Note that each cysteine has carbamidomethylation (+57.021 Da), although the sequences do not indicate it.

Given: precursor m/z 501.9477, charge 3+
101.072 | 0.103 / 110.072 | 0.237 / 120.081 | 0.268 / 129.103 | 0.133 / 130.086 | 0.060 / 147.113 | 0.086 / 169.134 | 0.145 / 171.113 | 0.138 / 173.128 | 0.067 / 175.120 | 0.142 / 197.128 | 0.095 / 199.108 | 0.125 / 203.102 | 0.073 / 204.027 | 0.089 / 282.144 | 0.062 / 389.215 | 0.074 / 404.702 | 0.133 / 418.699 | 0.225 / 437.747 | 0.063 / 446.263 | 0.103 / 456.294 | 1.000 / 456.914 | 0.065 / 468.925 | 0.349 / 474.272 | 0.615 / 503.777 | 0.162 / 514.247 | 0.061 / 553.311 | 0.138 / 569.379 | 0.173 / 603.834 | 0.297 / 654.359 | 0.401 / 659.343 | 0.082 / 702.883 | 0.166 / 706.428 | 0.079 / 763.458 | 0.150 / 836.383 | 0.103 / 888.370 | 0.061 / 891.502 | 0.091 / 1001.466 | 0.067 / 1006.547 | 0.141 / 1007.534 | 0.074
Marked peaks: 175.120 (y1+), 456.294 (y4+), 569.379 (y5+), 763.458 (y7+), 446.263 (y8++), 1006.547 (y9+), 503.777 (y9++), 553.311 (y10++), 603.834 (y11++), 654.359 (y12++), 702.883 (y13++), 468.925 (y13+++), 197.128 (b2+), 437.747 (y8-NH3++), 169.134 (a2+), 171.113 (PT-CO internal), 199.108 (PT internal), 203.102 (TT internal), 101.072 (immonium Q), 110.072 (immonium H)
Top candidate: VPTTVDQGHIPLAR
Confidence in the match: 0.99
Modified residues: none
Molecular formula: C66H110N20O20
Calculated mass: 1502.8205 Da
Explained intensity: 63%
Bond coverage: 10 of 13
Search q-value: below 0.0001
Species: Homo sapiens
Precursor neutral mass: 1502.821 Da

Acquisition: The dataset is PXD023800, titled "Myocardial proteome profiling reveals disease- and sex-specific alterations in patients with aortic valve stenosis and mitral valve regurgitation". The sample analysed here came from Homo sapiens. The sample: run type: pooled QC; method: Q Exactive HF-X, label-free data-dependent acquisition, unfractionated. The enzyme used for digestion was trypsin. Acquired with HCD fragmentation.